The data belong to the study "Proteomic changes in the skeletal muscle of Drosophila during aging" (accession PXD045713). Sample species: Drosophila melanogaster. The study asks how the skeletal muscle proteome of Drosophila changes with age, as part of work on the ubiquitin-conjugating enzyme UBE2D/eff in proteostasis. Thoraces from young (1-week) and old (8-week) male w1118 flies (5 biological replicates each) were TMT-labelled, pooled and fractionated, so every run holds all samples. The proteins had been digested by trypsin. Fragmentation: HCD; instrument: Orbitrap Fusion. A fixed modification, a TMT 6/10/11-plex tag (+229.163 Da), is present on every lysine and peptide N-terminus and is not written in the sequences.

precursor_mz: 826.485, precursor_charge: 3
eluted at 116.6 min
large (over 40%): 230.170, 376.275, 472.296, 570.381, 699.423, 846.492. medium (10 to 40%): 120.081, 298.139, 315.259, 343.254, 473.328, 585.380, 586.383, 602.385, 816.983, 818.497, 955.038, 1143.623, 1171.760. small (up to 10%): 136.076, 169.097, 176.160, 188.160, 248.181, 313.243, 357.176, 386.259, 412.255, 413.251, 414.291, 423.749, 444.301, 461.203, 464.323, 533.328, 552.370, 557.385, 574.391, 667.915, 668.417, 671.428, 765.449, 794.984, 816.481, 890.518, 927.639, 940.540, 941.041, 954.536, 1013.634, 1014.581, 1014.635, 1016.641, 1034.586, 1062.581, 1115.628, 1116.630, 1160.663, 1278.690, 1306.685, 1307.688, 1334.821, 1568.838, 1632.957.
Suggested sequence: IEINFPAEYPFKPPK
Posterior probability: 0.99
Mods: only the fixed ones; Elemental formula: C112[13C]12H188N21[15N]3O28; Calculated monoisotopic mass: 2476.4339 Da; Intensity explained: 87%; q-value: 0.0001; Species: Drosophila melanogaster; Order taken from the database: P6-A7, P10-F11
Fragment assignments: {"120.08": "immonium F", "136.08": "immonium Y", "169.10": "internal PA", "230.17": "cleaved tag", "298.14": "internal PAE", "315.26": "a1", "343.25": "b1", "357.18": "internal EIN", "376.28": "y1", "444.30": "a2", "461.20": "internal PAEY", "464.32": "y4(2+)", "472.30": "b2", "473.33": "y2", "552.37": "y3-18", "557.39": "a3", "570.38": "y3", "585.38": "b3", "586.38": "y6(2+)", "602.39": "internal PFK", "667.92": "y7(2+)", "668.42": "y7(2+) 13C", "671.43": "a4", "699.42": "b4", "765.45": "internal YPFK", "816.48": "y10(2+)", "816.98": "y10(2+) 13C", "818.50": "a5", "846.49": "b5", "927.64": "y4", "954.54": "b12(2+)", "1014.58": "b7", "1115.63": "a8", "1116.63": "a8 13C", "1143.62": "b8", "1171.76": "y6", "1278.69": "a9", "1306.69": "b9", "1307.69": "b9 13C", "1334.82": "y7"}